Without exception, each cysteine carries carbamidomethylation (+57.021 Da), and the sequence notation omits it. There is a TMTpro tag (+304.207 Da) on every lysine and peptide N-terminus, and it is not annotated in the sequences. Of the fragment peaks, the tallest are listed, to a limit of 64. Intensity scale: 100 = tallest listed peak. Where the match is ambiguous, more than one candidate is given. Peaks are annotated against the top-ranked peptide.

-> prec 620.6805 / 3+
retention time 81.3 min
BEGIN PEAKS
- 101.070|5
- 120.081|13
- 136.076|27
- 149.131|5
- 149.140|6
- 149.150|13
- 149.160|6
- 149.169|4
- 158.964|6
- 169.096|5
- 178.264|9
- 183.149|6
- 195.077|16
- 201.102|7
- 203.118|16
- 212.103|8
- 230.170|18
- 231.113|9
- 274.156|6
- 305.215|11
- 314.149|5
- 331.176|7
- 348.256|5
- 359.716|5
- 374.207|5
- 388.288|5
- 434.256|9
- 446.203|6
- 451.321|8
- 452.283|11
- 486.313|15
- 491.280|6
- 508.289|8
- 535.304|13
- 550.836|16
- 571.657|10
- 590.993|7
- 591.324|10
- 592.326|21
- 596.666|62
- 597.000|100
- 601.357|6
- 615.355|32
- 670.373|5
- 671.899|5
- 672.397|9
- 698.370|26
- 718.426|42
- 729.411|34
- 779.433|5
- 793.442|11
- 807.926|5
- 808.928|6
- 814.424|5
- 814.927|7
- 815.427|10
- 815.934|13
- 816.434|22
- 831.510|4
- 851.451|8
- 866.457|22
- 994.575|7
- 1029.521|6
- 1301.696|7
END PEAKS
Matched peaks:
m/z 136.076: immonium Y
m/z 305.215: cleaved tag
m/z 359.716: y6(2+)
m/z 374.207: int YLP
m/z 434.256: b1
m/z 508.289: y4
m/z 535.304: b2
m/z 670.373: a3
m/z 698.370: b3
m/z 718.426: y6
m/z 831.510: y7
m/z 866.457: b5
m/z 994.575: y8
m/z 1029.521: b6
Top hit: ETYPAYLPLYVAR
P(correct): 99%
Mods: only the fixed ones | Molecular formula: C83[13C]7H135N17[15N]2O23 | Intensity explained: 23% | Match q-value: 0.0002 | Measured neutral mass: 1859.020 Da

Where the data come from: The sample material stems from Mus musculus. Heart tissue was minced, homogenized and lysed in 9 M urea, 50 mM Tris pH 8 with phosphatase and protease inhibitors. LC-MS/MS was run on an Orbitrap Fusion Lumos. Experimental condition: material: heart. Proteolysis was carried out with trypsin. Spectra from Orbitrap Fusion Lumos, fragmentation method HCD.